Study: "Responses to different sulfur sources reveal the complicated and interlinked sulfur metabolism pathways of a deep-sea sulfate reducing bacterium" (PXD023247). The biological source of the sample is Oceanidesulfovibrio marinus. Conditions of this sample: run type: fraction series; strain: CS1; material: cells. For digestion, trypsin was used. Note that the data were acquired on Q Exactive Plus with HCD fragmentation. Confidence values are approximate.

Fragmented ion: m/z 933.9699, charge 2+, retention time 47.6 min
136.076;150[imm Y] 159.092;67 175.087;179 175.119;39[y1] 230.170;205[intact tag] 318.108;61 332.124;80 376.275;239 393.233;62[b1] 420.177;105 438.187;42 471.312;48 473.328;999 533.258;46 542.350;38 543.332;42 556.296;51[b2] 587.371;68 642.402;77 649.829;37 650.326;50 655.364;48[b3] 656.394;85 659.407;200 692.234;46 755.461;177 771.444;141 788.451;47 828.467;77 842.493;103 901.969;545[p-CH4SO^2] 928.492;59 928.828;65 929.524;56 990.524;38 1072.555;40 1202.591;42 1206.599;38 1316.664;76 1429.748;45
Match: (+229.16)-YYVLEM(+15.99)FPYPSGR (90%)
Monoisotopic mass: 1865.9225 Da; Mass error: +1.5 ppm; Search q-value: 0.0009; From protein: Leucine--tRNA ligase (leuS, A0ABX6NDF9); Location: 34-46; Species: Oceanidesulfovibrio marinus; Measured neutral mass: 1865.925 Da; Order not fixed by the main ion series: L4-G12